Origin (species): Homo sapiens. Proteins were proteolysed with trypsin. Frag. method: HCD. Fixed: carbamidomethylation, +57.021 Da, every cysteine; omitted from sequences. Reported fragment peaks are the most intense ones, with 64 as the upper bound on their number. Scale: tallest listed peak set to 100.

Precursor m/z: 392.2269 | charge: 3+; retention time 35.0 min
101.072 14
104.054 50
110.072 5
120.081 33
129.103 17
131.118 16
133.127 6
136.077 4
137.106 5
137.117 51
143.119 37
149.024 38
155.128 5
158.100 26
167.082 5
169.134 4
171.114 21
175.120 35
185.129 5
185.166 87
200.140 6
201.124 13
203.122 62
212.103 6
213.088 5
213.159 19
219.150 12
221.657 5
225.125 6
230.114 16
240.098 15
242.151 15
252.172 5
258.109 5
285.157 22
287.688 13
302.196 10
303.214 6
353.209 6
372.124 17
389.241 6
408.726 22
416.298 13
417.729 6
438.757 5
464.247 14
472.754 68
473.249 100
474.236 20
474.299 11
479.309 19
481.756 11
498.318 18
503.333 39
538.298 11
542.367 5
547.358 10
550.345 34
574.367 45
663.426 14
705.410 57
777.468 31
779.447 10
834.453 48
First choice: VLQEMASLKR
Confidence: 99%
Modified residues: none | Formula: C50H91N15O15S | Theoretical neutral mass: 1173.6540 Da | Precursor mass error: +4.2 ppm | Matched intensity: 54% | Protein's organism: Homo sapiens
Matched peaks: 175.12: y1; 303.21: y2; 416.30: y3; 503.33: y4; 252.17: y4²⁺; 574.37: y5; 287.69: y5²⁺; 705.41: y6; 353.21: y6²⁺; 834.45: y7; 417.73: y7²⁺; 481.76: y8²⁺; 538.30: y9²⁺; 213.16: b2; 200.14: y3-NH3²⁺; 408.73: y7-H2O²⁺; 472.75: y8-H2O²⁺; 473.25: y8-NH3²⁺; 185.17: a2; 201.12: internal SL; 230.11: internal QE-CO; 240.10: internal QE-H2O; 242.15: internal LQ; 258.11: internal QE; 101.07: imm Q; 104.05: imm M